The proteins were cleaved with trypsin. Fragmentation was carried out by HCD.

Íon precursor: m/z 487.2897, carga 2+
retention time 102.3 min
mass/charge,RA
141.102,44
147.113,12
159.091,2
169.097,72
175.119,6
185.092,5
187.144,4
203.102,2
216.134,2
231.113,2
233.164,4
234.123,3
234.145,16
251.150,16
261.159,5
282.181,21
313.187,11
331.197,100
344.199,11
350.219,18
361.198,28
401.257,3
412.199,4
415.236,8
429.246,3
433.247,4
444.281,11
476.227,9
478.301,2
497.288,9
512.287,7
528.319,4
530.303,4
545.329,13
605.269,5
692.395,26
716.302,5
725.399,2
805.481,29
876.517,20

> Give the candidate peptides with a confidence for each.
#1 PALFTLPSK (confidence 0.99)

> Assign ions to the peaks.
m/z 331.197: y3
m/z 169.097: b2
m/z 141.102: a2
m/z 805.481: y7
m/z 692.395: y6
m/z 282.181: b3
m/z 876.517: y8
m/z 234.145: y2
m/z 545.329: y5
m/z 147.113: y1
m/z 444.281: y4
m/z 313.187: y3-H2O
m/z 512.287: b5-H2O
m/z 185.092: int PS
m/z 261.159: int LF
m/z 433.247: int ALFT
m/z 233.164: int LF-CO
m/z 401.257: a4
m/z 429.246: b4
m/z 216.134: y2-H2O